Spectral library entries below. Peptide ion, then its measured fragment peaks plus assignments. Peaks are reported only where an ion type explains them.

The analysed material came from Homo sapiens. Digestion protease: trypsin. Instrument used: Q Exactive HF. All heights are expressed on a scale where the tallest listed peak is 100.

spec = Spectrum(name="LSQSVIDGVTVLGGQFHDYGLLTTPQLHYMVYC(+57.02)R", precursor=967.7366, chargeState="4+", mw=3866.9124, peaks=[(159.113,10,"internal-SV-CO"),(173.129,20,"a2"),(175.120,18,"y1"),(183.113,12,"b2-H2O"),(187.107,13,"internal-SV"),(198.087,17,"internal-SQ-H2O"),(201.123,30,"b2"),(216.097,29,"internal-SQ"),(226.118,24,"internal-PQ"),(272.125,13,"internal-DGV"),(282.181,23,"internal-SVI-H2O"),(285.118,27,"internal-SQS-H2O"),(286.141,17,"internal-IDG"),(297.155,15,"internal-QSV-H2O"),(300.191,10,"internal-SVI"),(303.130,12,"internal-SQS"),(311.172,20,"b3-H2O"),(315.165,12,"internal-QSV"),(329.185,17,"b3"),(339.203,24,"internal-PQL"),(357.215,14,"internal-GVTV"),(373.172,15,"internal-DGVT"),(398.202,36,"b4-H2O"),(416.213,19,"b4"),(487.288,15,"a5"),(497.273,30,"b5-H2O"),(514.725,13,"y7++"),(515.284,12,"b5"),(597.283,17,"y4"),(683.823,35,"y10++"),(728.318,29,"y5"),(891.387,51,"y6"),(1028.446,56,"y7"),(1141.530,22,"y8"),(1269.575,9,"y9"),(1328.628,20,"y22++"),(1366.643,100,"y10"),(1467.687,25,"y11"),(1568.746,29,"y12"),(1681.803,11,"y13"),(1682.815,15,"y13 isotope")])
Probability: 0.99

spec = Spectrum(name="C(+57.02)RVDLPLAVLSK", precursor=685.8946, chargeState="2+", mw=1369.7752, peaks=[(147.112,43,"y1"),(173.128,19,"internal-LS-CO"),(185.165,15,"internal-VL-CO"),(201.123,18,"internal-LS"),(213.159,9,"internal-VL"),(216.134,16,"y2-H2O"),(229.117,11,"internal-DL"),(234.145,68,"y2"),(347.227,36,"y3"),(371.187,26,"b6++"),(427.729,10,"b7++"),(446.294,10,"y4"),(463.250,29,"b8++"),(531.233,31,"b4"),(644.318,28,"b5"),(854.454,24,"b7"),(925.488,100,"b8"),(996.563,33,"a9"),(1024.559,71,"b9"),(1137.647,33,"b10"),(1224.662,9,"b11")])
Probability: 0.99

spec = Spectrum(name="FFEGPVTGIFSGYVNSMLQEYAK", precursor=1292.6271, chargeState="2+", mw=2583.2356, peaks=[(147.112,13,"y1"),(155.081,13,"internal-GP"),(169.133,46,"internal-PV-CO"),(197.128,17,"internal-PV"),(218.149,13,"y2"),(254.150,21,"internal-GPV"),(267.149,49,"a2"),(277.117,12,"internal-FE"),(280.165,16,"internal-PVT-H2O"),(295.144,28,"b2"),(298.175,15,"internal-PVT"),(334.139,18,"internal-FEG"),(355.198,37,"internal-GPVT"),(381.213,29,"y3"),(424.185,10,"b3"),(481.205,6,"b4"),(510.254,29,"y4"),(621.283,17,"y5-NH3"),(638.314,35,"y5"),(649.328,13,"a6"),(677.324,16,"b6"),(751.399,44,"y6"),(778.373,6,"b7"),(835.387,12,"b8"),(882.436,23,"y7"),(969.471,30,"y8"),(1083.514,56,"y9"),(1182.581,40,"b11"),(1345.640,19,"y11"),(1402.668,48,"b13"),(1489.702,63,"y13"),(1619.726,12,"y14-NH3"),(1636.765,100,"y14"),(1749.828,13,"y15"),(1806.888,56,"y16"),(1907.936,49,"y17"),(2104.011,5,"y19")])
Probability: 0.99